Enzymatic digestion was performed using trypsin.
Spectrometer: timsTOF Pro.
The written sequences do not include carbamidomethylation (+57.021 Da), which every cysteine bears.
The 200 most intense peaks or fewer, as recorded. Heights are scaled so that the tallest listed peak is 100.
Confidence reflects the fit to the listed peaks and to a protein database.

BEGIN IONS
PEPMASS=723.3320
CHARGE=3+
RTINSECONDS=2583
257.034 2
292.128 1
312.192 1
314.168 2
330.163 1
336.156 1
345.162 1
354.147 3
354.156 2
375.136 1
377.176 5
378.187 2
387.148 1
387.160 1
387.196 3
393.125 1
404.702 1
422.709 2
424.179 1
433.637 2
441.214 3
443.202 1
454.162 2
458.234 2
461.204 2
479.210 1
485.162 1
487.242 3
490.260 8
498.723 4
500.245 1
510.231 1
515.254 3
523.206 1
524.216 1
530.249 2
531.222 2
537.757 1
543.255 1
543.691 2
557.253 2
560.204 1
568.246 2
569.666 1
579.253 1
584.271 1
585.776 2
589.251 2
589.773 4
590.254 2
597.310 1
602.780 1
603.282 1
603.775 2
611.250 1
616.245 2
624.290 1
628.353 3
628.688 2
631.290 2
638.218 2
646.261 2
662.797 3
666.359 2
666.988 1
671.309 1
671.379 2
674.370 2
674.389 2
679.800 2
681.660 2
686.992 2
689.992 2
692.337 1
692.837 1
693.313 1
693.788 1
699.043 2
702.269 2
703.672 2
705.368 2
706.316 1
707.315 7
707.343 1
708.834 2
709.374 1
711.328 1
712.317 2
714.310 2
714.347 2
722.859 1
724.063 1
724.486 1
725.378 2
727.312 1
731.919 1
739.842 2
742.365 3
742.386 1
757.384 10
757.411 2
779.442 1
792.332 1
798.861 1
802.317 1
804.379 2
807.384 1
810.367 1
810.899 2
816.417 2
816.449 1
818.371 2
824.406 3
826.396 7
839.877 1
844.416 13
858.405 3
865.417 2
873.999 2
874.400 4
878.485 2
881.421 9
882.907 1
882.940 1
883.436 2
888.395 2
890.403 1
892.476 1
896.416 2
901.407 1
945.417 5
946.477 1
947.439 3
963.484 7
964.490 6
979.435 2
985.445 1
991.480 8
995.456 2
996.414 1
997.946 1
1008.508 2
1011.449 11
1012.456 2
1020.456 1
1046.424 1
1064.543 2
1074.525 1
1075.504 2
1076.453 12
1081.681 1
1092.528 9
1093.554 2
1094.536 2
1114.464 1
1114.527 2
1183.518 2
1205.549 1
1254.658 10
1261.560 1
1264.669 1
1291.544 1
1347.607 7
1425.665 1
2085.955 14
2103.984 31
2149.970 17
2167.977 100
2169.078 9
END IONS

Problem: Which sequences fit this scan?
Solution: RAETGLESFTMGM[+15.9949]NHLSDR
Confidence in the match: 99%

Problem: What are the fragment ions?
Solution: 377.176 [y3] | 490.260 [y4] | 314.168 [y5²⁺] | 888.395 [y7] | 945.417 [y8] | 1076.453 [y9] | 589.251 [y10²⁺] | 662.797 [y11²⁺] | 706.316 [y12²⁺] | 458.234 [b4] | 515.254 [b5] | 757.384 [b7] | 844.416 [b8] | 422.709 [b8²⁺] | 991.480 [b9] | 1092.528 [b10] | 714.310 [b13²⁺] | 839.877 [b15²⁺] | 896.416 [b16²⁺] | 881.421 [y8-CH4SO] | 1012.456 [y9-CH4SO] | 557.253 [y10-CH4SO²⁺] | 1347.607 [y12-CH4SO] | 818.371 [y14-H2O²⁺] | 997.946 [y18-NH3²⁺] | 441.214 [b4-NH3] | 826.396 [b8-H2O] | 487.242 [b9-H2O²⁺] | 1074.525 [b10-H2O] | 1075.504 [b10-NH3] | 537.757 [b10-H2O²⁺] | 1205.549 [b11-H2O] | 603.775 [b11-NH3²⁺] | 816.417 [a8] | 963.484 [a9] | 2167.977 [parent] | 330.163 [int. LES] | 336.156 [int. SFT] | 964.490 [a9+i]

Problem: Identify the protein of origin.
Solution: Cathepsin propeptide inhibitor domain-containing protein (A0A674F6Q9, Salmo trutta), residues 49 to 67.

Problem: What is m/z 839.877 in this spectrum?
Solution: The peak at m/z 839.877 comes from b15²⁺, that is, the first 15 residues (RAETGLESFTMGMNH), charge 2+.

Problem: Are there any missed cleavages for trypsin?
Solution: 1, located after R1.